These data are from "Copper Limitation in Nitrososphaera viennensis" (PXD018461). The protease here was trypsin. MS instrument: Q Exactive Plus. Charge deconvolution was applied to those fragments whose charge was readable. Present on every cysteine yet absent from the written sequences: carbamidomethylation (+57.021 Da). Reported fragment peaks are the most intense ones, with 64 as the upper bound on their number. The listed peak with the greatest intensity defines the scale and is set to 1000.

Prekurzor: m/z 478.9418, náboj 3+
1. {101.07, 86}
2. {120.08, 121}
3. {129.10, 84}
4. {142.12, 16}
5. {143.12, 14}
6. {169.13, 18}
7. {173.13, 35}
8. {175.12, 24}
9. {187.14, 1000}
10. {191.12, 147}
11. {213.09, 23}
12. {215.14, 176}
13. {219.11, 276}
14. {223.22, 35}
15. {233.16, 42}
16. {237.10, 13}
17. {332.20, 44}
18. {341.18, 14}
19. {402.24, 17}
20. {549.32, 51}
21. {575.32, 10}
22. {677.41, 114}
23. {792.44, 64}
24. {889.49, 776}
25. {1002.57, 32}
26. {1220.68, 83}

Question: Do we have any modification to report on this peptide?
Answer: Nope.

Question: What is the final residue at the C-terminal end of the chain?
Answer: It is arginine (R).

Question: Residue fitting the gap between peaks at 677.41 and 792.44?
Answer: The match is aspartate (D): gap 115.03, residue mass 115.03.

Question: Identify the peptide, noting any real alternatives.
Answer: TLAFLPDKFVQR, probability 0.99

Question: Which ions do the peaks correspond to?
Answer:
101.07,Q immonium
120.08,F immonium
175.12,y1
187.14,a2
191.12,int AF-CO
213.09,int PD
215.14,b2
219.11,int AF
332.20,int LAF
341.18,int PDK
402.24,y3
549.32,y4
575.32,y9++
677.41,y5
792.44,y6
889.49,y7
1002.57,y8
1220.68,y10

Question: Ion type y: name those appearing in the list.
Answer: y1, y3, y4, y5, y6, y7, y8, y9 and y10.